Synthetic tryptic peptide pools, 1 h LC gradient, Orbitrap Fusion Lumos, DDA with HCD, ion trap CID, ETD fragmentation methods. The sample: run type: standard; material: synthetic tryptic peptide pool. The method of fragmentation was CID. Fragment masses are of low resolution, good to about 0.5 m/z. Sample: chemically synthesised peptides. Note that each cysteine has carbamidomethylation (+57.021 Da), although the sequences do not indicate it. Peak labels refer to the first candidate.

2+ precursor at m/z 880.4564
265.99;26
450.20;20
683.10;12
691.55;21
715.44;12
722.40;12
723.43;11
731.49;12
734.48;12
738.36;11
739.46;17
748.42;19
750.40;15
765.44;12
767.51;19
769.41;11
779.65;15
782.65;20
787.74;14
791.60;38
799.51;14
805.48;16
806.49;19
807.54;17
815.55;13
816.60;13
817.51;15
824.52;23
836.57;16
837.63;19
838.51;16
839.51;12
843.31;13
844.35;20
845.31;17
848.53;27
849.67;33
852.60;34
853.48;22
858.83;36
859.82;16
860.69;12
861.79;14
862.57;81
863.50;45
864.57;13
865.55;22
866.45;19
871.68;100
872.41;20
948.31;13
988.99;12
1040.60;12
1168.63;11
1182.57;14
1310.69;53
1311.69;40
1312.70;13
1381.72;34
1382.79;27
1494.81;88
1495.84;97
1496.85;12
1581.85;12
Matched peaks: {"265.99": "y2 +SC", "450.20": "y4 +AL", "1040.60": "y9", "1168.63": "y10 +Q", "848.53": "b7", "1310.69": "b11", "1381.72": "b12 +A", "691.55": "b12++", "1494.81": "b13 +L", "1581.85": "b14 +S", "791.60": "b14++", "871.68": "precursor-H2O++", "1311.69": "b11 isotope", "1382.79": "b12 isotope", "1495.84": "b13 isotope"}
Proposed peptide: YDISIQQLHLVALSC
ID confidence: 99%
Competing matches: none found
Formula: C78H126N20O24S; Monoisotopic mass: 1758.8975 Da; Mass error: +0.4 ppm; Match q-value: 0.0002; Precursor neutral mass: 1758.898 Da; Residues whose order the peaks leave open: Y1-I5, L8-V11